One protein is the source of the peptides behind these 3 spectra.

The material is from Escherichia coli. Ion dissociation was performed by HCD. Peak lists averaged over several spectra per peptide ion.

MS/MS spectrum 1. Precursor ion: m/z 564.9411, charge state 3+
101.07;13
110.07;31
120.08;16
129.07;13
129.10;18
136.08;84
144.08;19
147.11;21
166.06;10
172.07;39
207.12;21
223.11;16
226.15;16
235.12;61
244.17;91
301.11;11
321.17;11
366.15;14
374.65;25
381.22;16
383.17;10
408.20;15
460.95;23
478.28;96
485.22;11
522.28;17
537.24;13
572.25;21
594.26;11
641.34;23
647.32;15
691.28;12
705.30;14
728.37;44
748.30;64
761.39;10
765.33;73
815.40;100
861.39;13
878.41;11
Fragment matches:
ion	m/z
y1	147.11
y2	244.17
y3	381.22
y4	478.28
y5	641.34
y5²⁺	321.17
y6	728.37
y7	815.40
y7²⁺	408.20
y12²⁺	647.32
b1	172.07
b2	301.11
b4	537.24
b5	594.26
b7	765.33
b7²⁺	383.17
b8	878.41
y1-H2O	129.10
y2-H2O	226.15
b6-NH3	691.28
b7-NH3	748.30
b7-NH3²⁺	374.65
b8-NH3	861.39
a1	144.08
int PH-CO	207.12
int PH	235.12
int SYPH	485.22
imm Q	101.07
imm H	110.07
imm Y	136.08
Top candidate: [Carbamyl]-QEVHGNGLSSYPHPK
Estimated confidence: confident
Other contenders: none found

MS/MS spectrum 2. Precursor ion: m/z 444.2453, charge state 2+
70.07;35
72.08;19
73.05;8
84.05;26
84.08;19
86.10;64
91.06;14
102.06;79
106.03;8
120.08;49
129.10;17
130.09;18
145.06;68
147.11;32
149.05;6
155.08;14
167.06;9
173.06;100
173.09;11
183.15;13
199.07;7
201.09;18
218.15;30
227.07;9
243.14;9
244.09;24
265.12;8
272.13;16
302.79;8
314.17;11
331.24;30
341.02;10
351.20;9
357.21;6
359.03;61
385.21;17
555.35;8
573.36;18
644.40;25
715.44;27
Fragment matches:
ion	m/z
y1	147.11
y2	218.15
y3	331.24
y5	573.36
y6	644.40
y7	715.44
b1	173.06
b2	244.09
y1-H2O	129.10
y1-NH3	130.09
y5-H2O	555.35
a1	145.06
int AE-CO	173.09
int AE	201.09
int EI	243.14
int AAE	272.13
int AEI	314.17
int AAEI	385.21
imm E-H2O	84.05
imm K-NH3	84.08
imm L/I	86.10
imm E	102.06
Top candidate: [Carbamyl]-EAAEILAK
Estimated confidence: confident
Other contenders: none found

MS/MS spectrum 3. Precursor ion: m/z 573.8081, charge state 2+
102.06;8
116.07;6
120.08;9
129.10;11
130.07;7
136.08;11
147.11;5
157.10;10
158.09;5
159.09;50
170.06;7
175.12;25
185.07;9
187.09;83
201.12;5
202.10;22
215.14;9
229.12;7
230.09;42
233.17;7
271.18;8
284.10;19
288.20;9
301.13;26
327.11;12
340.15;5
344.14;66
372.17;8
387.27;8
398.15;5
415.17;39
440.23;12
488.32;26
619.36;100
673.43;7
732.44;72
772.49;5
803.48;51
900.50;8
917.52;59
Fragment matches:
ion	m/z
y1	175.12
y2	288.20
y3	387.27
y4	488.32
y5	619.36
y6	732.44
y7	803.48
y8	917.52
b1	230.09
b2	344.14
b3	415.17
y1-NH3	158.09
y2-NH3	271.18
y8-NH3	900.50
b2-NH3	327.11
b3-NH3	398.15
a1	202.10
int TV	201.12
imm W	159.09
Top candidate: [Carbamyl]-WNAIMTVLR
Estimated confidence: confident
Other contenders: none found

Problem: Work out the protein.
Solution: Pyruvate dehydrogenase E1 component (aceE, P0AFG8).

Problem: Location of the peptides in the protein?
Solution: WNAIMTVLR (88-96), QEVHGNGLSSYPHPK (168-182), EAAEILAK (741-748).

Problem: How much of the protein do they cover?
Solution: The protein has 887 residues and they cover 32 of them (4%).